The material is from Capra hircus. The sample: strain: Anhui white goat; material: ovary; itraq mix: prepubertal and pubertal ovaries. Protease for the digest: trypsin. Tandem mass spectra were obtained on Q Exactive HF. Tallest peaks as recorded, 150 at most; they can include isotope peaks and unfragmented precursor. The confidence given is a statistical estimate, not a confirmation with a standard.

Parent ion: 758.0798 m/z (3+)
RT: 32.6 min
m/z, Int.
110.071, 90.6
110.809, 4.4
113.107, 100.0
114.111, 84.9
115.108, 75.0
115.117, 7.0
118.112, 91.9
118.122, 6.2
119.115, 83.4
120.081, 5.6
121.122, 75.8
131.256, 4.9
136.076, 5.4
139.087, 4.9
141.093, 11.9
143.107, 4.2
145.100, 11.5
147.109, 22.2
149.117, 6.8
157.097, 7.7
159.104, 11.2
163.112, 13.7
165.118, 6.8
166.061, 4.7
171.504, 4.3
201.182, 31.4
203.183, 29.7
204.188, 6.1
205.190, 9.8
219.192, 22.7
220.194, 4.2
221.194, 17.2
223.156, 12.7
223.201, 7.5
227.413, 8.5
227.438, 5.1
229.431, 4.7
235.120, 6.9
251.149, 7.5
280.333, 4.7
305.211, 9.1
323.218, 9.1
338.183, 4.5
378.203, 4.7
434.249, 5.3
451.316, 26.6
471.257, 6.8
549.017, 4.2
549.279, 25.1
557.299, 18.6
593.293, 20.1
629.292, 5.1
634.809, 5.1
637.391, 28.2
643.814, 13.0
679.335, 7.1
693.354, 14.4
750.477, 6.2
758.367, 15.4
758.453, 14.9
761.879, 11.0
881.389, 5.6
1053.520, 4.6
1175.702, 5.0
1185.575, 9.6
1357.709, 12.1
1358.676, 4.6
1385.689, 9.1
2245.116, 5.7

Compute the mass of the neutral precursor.
From (m/z − 1.00728) × 3 we get 2271.218 Da.

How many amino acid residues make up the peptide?
A total of 13 residues.

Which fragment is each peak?
451.316  y1 +K(+304.21)
637.391  y2 +W
750.477  y3 +I
557.299  b2 +(+304.21)-HD
471.257  b5 2+ +IRD
1185.575  b7 +ED
593.293  b7 2+
643.814  b8 2+ +T
1385.689  b9 +V
693.354  b9 2+
761.879  b10 2+ +H
1053.520  b6-NH3
634.809  b8-H2O 2+
338.183  internal-TVH
110.071  H immonium
305.211  cleaved tag
113.107  reporter ion
114.111  reporter ion
115.108  reporter ion
115.117  reporter ion
118.112  reporter ion
118.122  reporter ion
119.115  reporter ion
121.122  reporter ion

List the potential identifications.
(+304.21)-HDIRDEDTVHIWK(+304.21) (confidence 0.99)

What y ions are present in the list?
y1, y2 and y3.

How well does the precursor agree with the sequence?
-2.0 ppm, based on a calculated m/z of 758.0813.

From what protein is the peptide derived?
Uncharacterized protein (LOC108633277, A0A452EKQ2), residues 450 to 462; number of other genes with the same peptide: 2.

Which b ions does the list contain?
b2, b5, b7, b8, b9 and b10.